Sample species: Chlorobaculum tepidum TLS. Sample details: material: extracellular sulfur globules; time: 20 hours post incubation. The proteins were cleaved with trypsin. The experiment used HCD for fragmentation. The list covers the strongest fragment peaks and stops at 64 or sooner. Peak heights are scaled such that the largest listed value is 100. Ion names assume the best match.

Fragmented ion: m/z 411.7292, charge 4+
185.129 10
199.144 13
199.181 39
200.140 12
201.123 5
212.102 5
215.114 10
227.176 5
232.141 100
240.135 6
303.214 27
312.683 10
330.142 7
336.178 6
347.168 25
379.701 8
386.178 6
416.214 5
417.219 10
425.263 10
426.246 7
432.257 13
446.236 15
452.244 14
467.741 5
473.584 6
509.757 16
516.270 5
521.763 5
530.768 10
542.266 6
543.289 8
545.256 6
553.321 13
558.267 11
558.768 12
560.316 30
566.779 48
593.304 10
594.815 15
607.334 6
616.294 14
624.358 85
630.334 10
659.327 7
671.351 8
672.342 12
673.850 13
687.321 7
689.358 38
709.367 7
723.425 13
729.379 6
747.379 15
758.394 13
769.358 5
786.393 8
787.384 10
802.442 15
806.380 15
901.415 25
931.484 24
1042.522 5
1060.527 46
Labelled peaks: y2 (303.214), y3 (432.257), y4 (560.316), y5 (689.358), y6 (802.442), y7 (931.484), y8 (1060.527), y8^2 (530.768), y9^2 (594.815), y10^2 (630.334), y11^2 (673.850), y12^2 (709.367), b2 (227.176), b12^2 (671.351), y4-NH3 (543.289), y5-H2O^2 (336.178), y8-H2O (1042.522), y8-H2O^2 (521.763), a2 (199.181), internal-SAKE (416.214)
Peptide: IIASAKEEIEQEKR
Assignment confidence: almost certain
Runners-up: nothing close
Mods: none
Chemical formula: C70H122N20O25
Calculated monoisotopic mass: 1642.8890 Da
Error: -0.8 ppm
Protein's organism: Chlorobaculum tepidum
Precursor neutral mass: 1642.888 Da
Residues the ladder does not order: K13-R14
Likely co-fragmented peptide: VNDRGPFVDGR (3+), giving y2 (232.141), y3 (347.168), y4 (446.236), b5 (542.266), y5 (593.304), y7 (747.379), b7 (786.393)